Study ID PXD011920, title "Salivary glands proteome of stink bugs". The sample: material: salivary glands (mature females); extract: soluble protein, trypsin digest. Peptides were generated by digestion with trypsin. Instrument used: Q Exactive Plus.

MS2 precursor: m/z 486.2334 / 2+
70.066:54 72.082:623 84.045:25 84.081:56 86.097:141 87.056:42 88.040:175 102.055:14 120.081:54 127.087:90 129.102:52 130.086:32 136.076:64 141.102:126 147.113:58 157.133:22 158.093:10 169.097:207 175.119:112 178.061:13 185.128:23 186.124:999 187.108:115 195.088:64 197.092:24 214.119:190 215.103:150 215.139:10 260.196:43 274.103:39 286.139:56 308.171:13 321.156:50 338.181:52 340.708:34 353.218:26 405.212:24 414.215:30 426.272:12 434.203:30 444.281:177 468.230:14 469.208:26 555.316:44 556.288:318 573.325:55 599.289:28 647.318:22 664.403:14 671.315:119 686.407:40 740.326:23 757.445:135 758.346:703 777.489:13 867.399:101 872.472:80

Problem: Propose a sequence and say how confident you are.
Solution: NVSDAFYR, 0.98

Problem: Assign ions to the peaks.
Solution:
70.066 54 ?
72.082 623 imm(V)
84.045 25 ?
84.081 56 ?
86.097 141 ?
87.056 42 a1
88.040 175 imm(D)
102.055 14 ?
120.081 54 imm(F)
127.087 90 ?
129.102 52 ?
130.086 32 ?
136.076 64 imm(Y)
141.102 126 ?
147.113 58 ?
157.133 22 ?
158.093 10 y1-NH3
169.097 207 int(VS-H2O)
175.119 112 y1
178.061 13 ?
185.128 23 ?
186.124 999 a2
187.108 115 int(VS)
195.088 64 ?
197.092 24 b2-NH3
214.119 190 b2
215.103 150 ?
215.139 10 ?
260.196 43 ?
274.103 39 int(SDA)
286.139 56 ?
308.171 13 ?
321.156 50 y2-NH3
338.181 52 y2
340.708 34 ?
353.218 26 ?
405.212 24 ?
414.215 30 ?
426.272 12 ?
434.203 30 ?
444.281 177 ?
468.230 14 ?
469.208 26 b5-H2O
555.316 44 ?
556.288 318 y4
573.325 55 ?
599.289 28 ?
647.318 22 ?
664.403 14 ?
671.315 119 y5
686.407 40 ?
740.326 23 ?
757.445 135 ?
758.346 703 y6
777.489 13 ?
867.399 101 ?
872.472 80 ?

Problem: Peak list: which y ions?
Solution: y1, y2, y4, y5 and y6.

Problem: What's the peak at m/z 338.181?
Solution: The signal at m/z 338.181 is annotated y2: the last 2 residues (YR), charge 1+.

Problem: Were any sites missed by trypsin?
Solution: No, none.

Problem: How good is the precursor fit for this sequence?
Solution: The computed m/z is 486.2327; the error is therefore +1.4 ppm.